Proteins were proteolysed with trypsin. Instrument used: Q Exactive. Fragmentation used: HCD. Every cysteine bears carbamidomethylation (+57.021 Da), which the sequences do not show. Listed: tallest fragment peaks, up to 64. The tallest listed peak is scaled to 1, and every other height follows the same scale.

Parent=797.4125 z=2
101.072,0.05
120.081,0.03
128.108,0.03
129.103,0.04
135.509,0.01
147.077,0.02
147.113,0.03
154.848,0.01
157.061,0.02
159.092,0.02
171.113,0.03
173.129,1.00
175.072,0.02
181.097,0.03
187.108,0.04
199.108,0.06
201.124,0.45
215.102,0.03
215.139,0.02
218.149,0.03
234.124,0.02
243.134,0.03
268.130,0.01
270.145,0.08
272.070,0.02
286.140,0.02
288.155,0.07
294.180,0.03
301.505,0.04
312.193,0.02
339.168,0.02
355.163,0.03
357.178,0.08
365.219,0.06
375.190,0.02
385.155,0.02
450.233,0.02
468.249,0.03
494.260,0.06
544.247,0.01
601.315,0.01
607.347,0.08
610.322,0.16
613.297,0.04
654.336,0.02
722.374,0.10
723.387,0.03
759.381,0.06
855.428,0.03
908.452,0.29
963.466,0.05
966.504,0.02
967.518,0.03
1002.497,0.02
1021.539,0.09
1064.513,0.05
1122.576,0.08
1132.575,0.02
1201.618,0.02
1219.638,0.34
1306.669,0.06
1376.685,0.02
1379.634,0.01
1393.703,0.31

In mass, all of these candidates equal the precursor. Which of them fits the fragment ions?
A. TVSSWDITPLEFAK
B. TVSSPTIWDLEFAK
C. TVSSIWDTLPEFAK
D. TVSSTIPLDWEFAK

Option B.

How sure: very strong
Labelled peaks: 120.081 -> imm(F) | 129.103 -> y1-H2O | 147.077 -> int(SS-CO) | 147.113 -> y1 | 157.061 -> int(SS-H2O) | 159.092 -> imm(W) | 171.113 -> int(PT-CO) | 173.129 -> a2 | 175.072 -> int(SS) | 181.097 -> int(PT-H2O) | 187.108 -> int(VS) | 199.108 -> int(PT) | 201.124 -> b2 | 215.139 -> int(TI) | 218.149 -> y2 | 243.134 -> int(LE) | 268.130 -> int(SPT-H2O) | 270.145 -> b3-H2O | 286.140 -> int(SPT) | 288.155 -> b3 | 294.180 -> int(PTI-H2O) | 312.193 -> int(PTI) | 357.178 -> b4-H2O | 365.219 -> y3 | 375.190 -> b4 | 494.260 -> y4 | 601.315 -> y10-H2O++ | 607.347 -> y5 | 610.322 -> y10++ | 613.297 -> int(PTIWD) | 722.374 -> y6 | 908.452 -> y7 | 1021.539 -> y8 | 1122.576 -> y9 | 1201.618 -> y10-H2O | 1219.638 -> y10 | 1306.669 -> y11 | 1376.685 -> b12 | 1393.703 -> y12